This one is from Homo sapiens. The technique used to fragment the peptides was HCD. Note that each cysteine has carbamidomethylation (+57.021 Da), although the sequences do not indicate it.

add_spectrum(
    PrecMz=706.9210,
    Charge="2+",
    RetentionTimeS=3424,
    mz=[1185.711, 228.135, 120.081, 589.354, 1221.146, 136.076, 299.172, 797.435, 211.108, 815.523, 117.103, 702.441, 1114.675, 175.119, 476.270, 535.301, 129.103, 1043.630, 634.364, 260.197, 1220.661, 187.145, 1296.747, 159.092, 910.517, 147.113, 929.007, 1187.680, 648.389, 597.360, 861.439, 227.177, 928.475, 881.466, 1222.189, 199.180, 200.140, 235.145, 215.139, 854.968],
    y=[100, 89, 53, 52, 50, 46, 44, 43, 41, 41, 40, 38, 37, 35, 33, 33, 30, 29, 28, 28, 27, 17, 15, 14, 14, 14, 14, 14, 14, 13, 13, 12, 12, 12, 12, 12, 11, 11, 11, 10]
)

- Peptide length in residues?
  13 residues long.

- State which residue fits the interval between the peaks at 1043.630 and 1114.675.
  Gap of 71.045 observed, consistent with residue mass 71.037 for alanine (A).

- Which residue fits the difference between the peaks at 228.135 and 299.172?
  The two peaks differ by 71.037; this matches alanine (A), residue mass 71.037.

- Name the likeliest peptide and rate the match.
  VQAADLLLLTDLK - firm

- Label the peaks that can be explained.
  y1 (147.11), y2 (260.20), y4 (476.27), y5 (589.35), y6 (702.44), y7 (815.52), y9 (1043.63), y10 (1114.68), y11 (1185.71), b2 (228.14), b3 (299.17), y1-H2O (129.10), y12-NH3 (1296.75), y12-H2O^2 (648.39), b2-NH3 (211.11), a2 (200.14), LT-CO internal (187.15), LL-CO internal (199.18), LT internal (215.14), LL internal (227.18)

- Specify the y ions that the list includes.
  y1, y2, y4, y5, y6, y7, y9, y10 and y11.

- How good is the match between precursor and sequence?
  By calculation the m/z is 706.9216, which means an error of -0.8 ppm.